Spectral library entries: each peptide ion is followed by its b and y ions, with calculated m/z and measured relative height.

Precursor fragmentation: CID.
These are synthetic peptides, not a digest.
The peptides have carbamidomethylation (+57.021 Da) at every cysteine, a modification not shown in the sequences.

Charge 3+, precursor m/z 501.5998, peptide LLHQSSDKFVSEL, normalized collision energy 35
• ion 227.175: 1.4 = b2
• ion 261.145: 3.2 = y2
• ion 290.166: 0.5 = b5++
• ion 333.682: 1.4 = b6++
• ion 348.177: 4.3 = y3
• ion 364.234: 0.9 = b3
• ion 391.196: 3.4 = b7++
• ion 419.221: 2.7 = y7++
• ion 455.243: 4.7 = b8++
• ion 492.293: 45.1 = b4
• ion 528.777: 5.9 = b9++
• ion 570.283: 1.5 = y10++
• ion 578.311: 25.3 = b10++
• ion 579.325: 3.1 = b5
• ion 621.828: 18.0 = b11++
• ion 638.812: 2.5 = y11++
• ion 666.357: 2.4 = b6
• ion 686.349: 100.0 = b12++
• ion 695.354: 5.1 = y12++
• ion 722.408: 0.8 = y6
• ion 781.384: 1.6 = b7
• ion 837.435: 1.2 = y7
• ion 909.479: 0.1 = b8
• ion 924.467: 0.3 = y8
• ion 1011.499: 0.1 = y9
• ion 1056.547: 0.2 = b9
• ion 1155.616: 0.3 = b10
• ion 1242.648: 0.1 = b11

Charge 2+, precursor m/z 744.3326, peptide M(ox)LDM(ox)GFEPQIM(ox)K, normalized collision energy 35
• ion 261.127: 4.5 = b2
• ion 294.148: 13.5 = y2
• ion 376.154: 4.5 = b3
• ion 381.197: 0.7 = y6++
• ion 407.232: 9.1 = y3
• ion 483.242: 0.2 = y8++
• ion 523.189: 8.2 = b4
• ion 535.291: 2.4 = y4
• ion 556.759: 3.5 = y9++
• ion 580.211: 4.0 = b5
• ion 614.273: 7.3 = y10++
• ion 632.344: 100.0 = y5
• ion 670.815: 3.0 = y11++
• ion 727.279: 46.7 = b6
• ion 761.386: 22.2 = y6
• ion 856.322: 61.9 = b7
• ion 908.455: 5.5 = y7
• ion 953.374: 1.0 = b8
• ion 965.476: 13.9 = y8
• ion 1081.433: 7.4 = b9
• ion 1112.511: 10.7 = y9
• ion 1194.517: 16.3 = b10
• ion 1227.538: 12.6 = y10
• ion 1340.622: 0.7 = y11
• ion 1341.552: 7.8 = b11

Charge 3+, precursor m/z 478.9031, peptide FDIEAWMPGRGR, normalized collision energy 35
• ion 175.119: 0.3 = y1
• ion 223.135: 0.1 = y4++
• ion 232.140: 0.2 = y2
• ion 263.103: 25.0 = b2
• ion 271.662: 6.5 = y5++
• ion 337.182: 9.5 = y6++
• ion 376.187: 7.3 = b3
• ion 388.242: 0.3 = y3
• ion 430.221: 27.4 = y7++
• ion 445.263: 0.4 = y4
• ion 465.740: 47.6 = y8++
• ion 505.229: 4.8 = b4
• ion 530.261: 54.8 = y9++
• ion 542.316: 0.5 = y5
• ion 576.266: 3.7 = b5
• ion 586.803: 100.0 = y10++
• ion 602.284: 0.2 = b10++
• ion 644.317: 39.3 = y11++
• ion 673.356: 0.2 = y6
• ion 762.346: 1.8 = b6
• ion 859.436: 0.2 = y7
• ion 893.386: 0.6 = b7
• ion 930.473: 0.1 = y8
• ion 990.439: 0.1 = b8
• ion 1047.460: 0.1 = b9
• ion 1059.515: 0.1 = y9

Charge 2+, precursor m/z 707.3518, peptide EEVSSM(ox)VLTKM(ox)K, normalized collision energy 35
• ion 259.092: 15.4 = b2
• ion 294.148: 20.1 = y2
• ion 358.161: 13.6 = b3
• ion 368.225: 0.5 = y6++
• ion 422.243: 16.5 = y3
• ion 445.193: 2.6 = b4
• ion 485.259: 6.3 = y8++
• ion 523.291: 44.8 = y4
• ion 528.775: 23.8 = y9++
• ion 532.225: 2.1 = b5
• ion 560.781: 4.2 = b10++
• ion 578.309: 69.4 = y10++
• ion 634.299: 100.0 = b11++
• ion 636.375: 34.3 = y5
• ion 679.260: 5.1 = b6
• ion 735.443: 20.6 = y6
• ion 778.329: 6.8 = b7
• ion 882.479: 11.7 = y7
• ion 891.413: 10.5 = b8
• ion 969.511: 23.0 = y8
• ion 992.461: 41.3 = b9
• ion 1056.543: 44.0 = y9
• ion 1120.555: 7.4 = b10
• ion 1155.611: 9.7 = y10
• ion 1267.591: 8.8 = b11
• ion 1284.654: 0.5 = y11

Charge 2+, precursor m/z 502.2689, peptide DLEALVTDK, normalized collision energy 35
• ion 147.113: 0.4 = y1
• ion 229.118: 40.3 = b2
• ion 262.140: 11.2 = y2
• ion 288.174: 0.2 = y5++
• ion 358.161: 22.8 = b3
• ion 363.187: 30.6 = y3
• ion 388.213: 2.8 = y7++
• ion 429.198: 18.5 = b4
• ion 444.755: 1.9 = y8++
• ion 462.256: 35.6 = y4
• ion 542.282: 22.5 = b5
• ion 575.340: 26.7 = y5
• ion 641.350: 21.0 = b6
• ion 646.377: 61.3 = y6
• ion 742.398: 58.9 = b7
• ion 775.420: 100.0 = y7
• ion 857.425: 1.6 = b8

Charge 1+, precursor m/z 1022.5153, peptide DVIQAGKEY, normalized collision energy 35
• ion 311.124: 2.1 = y2
• ion 328.187: 1.4 = b3
• ion 439.219: 10.9 = y3
• ion 456.245: 6.7 = b4
• ion 496.240: 14.9 = y4
• ion 527.282: 19.1 = b5
• ion 567.277: 25.2 = y5
• ion 584.304: 14.2 = b6
• ion 695.336: 12.0 = y6
• ion 712.399: 11.5 = b7
• ion 808.420: 15.9 = y7
• ion 841.441: 100.0 = b8
• ion 907.488: 13.4 = y8

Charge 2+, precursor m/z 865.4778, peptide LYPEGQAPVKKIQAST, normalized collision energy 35
• ion 277.155: 0.5 = b2
• ion 278.135: 0.1 = y3
• ion 374.207: 0.1 = b3
• ion 406.193: 1.0 = y4
• ion 486.298: 0.2 = y9++
• ion 503.250: 0.4 = b4
• ion 519.277: 0.4 = y5
• ion 521.816: 0.3 = y10++
• ion 542.295: 0.1 = b10++
• ion 560.271: 0.5 = b5
• ion 585.846: 0.2 = y11++
• ion 606.343: 0.5 = b11++
• ion 614.356: 7.6 = y12++
• ion 647.372: 3.7 = y6
• ion 662.885: 0.7 = b12++
• ion 688.330: 2.9 = b6
• ion 727.404: 100.0 = y14++
• ion 759.367: 4.8 = b7
• ion 762.433: 9.9 = b14++
• ion 775.467: 2.5 = y7
• ion 805.949: 10.0 = b15++
• ion 808.936: 4.6 = y15++
• ion 856.420: 4.6 = b8
• ion 874.536: 0.2 = y8
• ion 955.488: 1.7 = b9
• ion 971.588: 14.7 = y9
• ion 1042.625: 5.7 = y10
• ion 1083.583: 1.2 = b10
• ion 1170.684: 0.5 = y11
• ion 1211.678: 2.8 = b11
• ion 1227.706: 3.3 = y12
• ion 1324.762: 5.2 = b12
• ion 1356.748: 0.5 = y13
• ion 1452.821: 0.2 = b13
• ion 1453.801: 3.9 = y14

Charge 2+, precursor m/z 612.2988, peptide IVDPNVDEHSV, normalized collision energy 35
• ion 205.118: 0.9 = y2
• ion 213.160: 21.1 = b2
• ion 293.627: 0.1 = y5++
• ion 328.187: 35.8 = b3
• ion 342.177: 2.5 = y3
• ion 343.161: 0.3 = y6++
• ion 400.183: 1.5 = y7++
• ion 425.239: 0.9 = b4
• ion 448.709: 23.3 = y8++
• ion 471.220: 6.6 = y4
• ion 506.223: 62.5 = y9++
• ion 510.243: 2.0 = b9++
• ion 539.282: 2.5 = b5
• ion 553.759: 5.0 = b10++
• ion 555.757: 3.6 = y10++
• ion 586.247: 23.7 = y5
• ion 638.351: 12.9 = b6
• ion 685.315: 4.1 = y6
• ion 753.378: 5.0 = b7
• ion 799.358: 3.3 = y7
• ion 882.420: 1.9 = b8
• ion 896.411: 82.7 = y8
• ion 1011.438: 100.0 = y9
• ion 1019.479: 1.2 = b9
• ion 1106.511: 0.1 = b10
• ion 1110.506: 4.4 = y10

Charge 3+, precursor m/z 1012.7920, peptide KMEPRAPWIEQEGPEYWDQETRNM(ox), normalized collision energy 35
• ion 357.192: 0.5 = b6++
• ion 389.185: 8.5 = b3
• ion 436.197: 7.9 = y3
• ion 455.190: 0.4 = y7++
• ion 486.238: 0.4 = b4
• ion 537.245: 18.5 = y4
• ion 548.230: 2.0 = y8++
• ion 555.300: 8.8 = b9++
• ion 619.821: 12.1 = b10++
• ion 629.761: 3.1 = y9++
• ion 642.339: 5.6 = b5
• ion 666.288: 12.9 = y5
• ion 683.850: 17.7 = b11++
• ion 694.283: 3.5 = y10++
• ion 713.376: 16.4 = b6
• ion 742.809: 20.1 = y11++
• ion 748.372: 60.0 = b12++
• ion 771.320: 15.5 = y12++
• ion 776.882: 22.7 = b13++
• ion 794.346: 53.0 = y6
• ion 810.429: 2.3 = b7
• ion 825.409: 5.5 = b14++
• ion 835.841: 7.4 = y13++
• ion 889.930: 52.3 = b15++
• ion 899.870: 7.5 = y14++
• ion 909.373: 49.0 = y7
• ion 964.392: 17.3 = y15++
• ion 971.462: 68.1 = b16++
• ion 996.508: 9.9 = b8
• ion 1020.934: 0.3 = y16++
• ion 1064.501: 46.5 = b17++
• ion 1095.452: 59.4 = y8
• ion 1109.592: 24.2 = b9
• ion 1113.974: 8.3 = y17++
• ion 1122.015: 96.9 = b18++
• ion 1162.500: 11.1 = y18++
• ion 1186.044: 17.9 = b19++
• ion 1238.635: 28.6 = b10
• ion 1250.566: 36.9 = b20++
• ion 1258.516: 38.7 = y9
• ion 1301.089: 13.8 = b21++
• ion 1324.595: 100.0 = y21++
• ion 1366.694: 12.8 = b11
• ion 1379.140: 29.4 = b22++
• ion 1387.558: 5.3 = y10
• ion 1389.117: 11.9 = y22++
• ion 1436.161: 11.2 = b23++
• ion 1454.637: 30.6 = y23++
• ion 1484.611: 24.1 = y11
• ion 1495.736: 24.8 = b12
• ion 1541.633: 37.2 = y12
• ion 1552.758: 18.3 = b13
• ion 1649.810: 0.2 = b14
• ion 1670.675: 7.2 = y13
• ion 1778.853: 1.3 = b15
• ion 1798.734: 3.1 = y14
• ion 1927.776: 1.4 = y15